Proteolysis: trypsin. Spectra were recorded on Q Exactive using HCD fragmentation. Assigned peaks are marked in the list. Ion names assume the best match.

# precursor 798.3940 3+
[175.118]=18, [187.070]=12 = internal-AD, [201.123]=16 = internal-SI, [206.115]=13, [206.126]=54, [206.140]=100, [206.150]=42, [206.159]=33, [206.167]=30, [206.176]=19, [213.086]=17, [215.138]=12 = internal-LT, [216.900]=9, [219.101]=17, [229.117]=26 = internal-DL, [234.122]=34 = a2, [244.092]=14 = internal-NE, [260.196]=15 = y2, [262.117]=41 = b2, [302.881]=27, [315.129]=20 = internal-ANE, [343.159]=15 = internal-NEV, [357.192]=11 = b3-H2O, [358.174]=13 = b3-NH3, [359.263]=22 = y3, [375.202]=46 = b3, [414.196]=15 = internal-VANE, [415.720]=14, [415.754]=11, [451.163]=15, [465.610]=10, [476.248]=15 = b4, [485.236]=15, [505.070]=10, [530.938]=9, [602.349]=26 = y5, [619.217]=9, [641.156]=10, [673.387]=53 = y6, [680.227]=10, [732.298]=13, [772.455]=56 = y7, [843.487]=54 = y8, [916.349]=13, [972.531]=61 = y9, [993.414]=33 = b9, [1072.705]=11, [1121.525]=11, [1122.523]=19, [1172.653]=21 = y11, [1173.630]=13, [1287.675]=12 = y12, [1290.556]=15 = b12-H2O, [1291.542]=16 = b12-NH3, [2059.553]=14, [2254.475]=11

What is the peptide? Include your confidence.
1. NFLTEDSADLDSIEAVANEVLK - firm, 99%

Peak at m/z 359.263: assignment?
Peak m/z 359.263 -> y3: the last 3 residues (VLK), charge 1+.

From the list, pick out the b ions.
b2, b3, b4 and b9.